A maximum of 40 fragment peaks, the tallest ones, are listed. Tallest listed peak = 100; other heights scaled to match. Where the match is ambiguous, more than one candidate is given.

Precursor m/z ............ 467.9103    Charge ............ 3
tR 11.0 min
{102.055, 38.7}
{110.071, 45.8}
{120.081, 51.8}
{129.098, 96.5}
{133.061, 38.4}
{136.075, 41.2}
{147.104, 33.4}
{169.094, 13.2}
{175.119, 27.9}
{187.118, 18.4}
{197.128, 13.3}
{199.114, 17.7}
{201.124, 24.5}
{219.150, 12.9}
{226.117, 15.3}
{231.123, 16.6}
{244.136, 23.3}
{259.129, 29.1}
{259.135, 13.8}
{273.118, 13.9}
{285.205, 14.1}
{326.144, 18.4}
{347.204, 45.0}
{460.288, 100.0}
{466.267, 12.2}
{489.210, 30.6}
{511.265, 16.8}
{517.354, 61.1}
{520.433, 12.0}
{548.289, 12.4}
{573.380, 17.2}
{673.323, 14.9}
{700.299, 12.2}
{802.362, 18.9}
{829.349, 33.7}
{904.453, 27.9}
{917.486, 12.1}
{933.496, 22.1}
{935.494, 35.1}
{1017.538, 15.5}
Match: STHYPNEIIATR, probability 99%
Modifications: none | Molecular formula: C61H96N18O20 | Bonds covered: 7 of 11 | Neutral mass: 1400.709 Da | Order not shown by the fragments: S1-H3, P5-N6, A10-T11
Fragment annotation:
E immonium 102.06
H immonium 110.07
Y immonium 136.08
y1 175.12
b3 326.14
y3 347.20
y4 460.29
b4 489.21
b6 700.30
b7 829.35

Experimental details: The digestion used trypsin.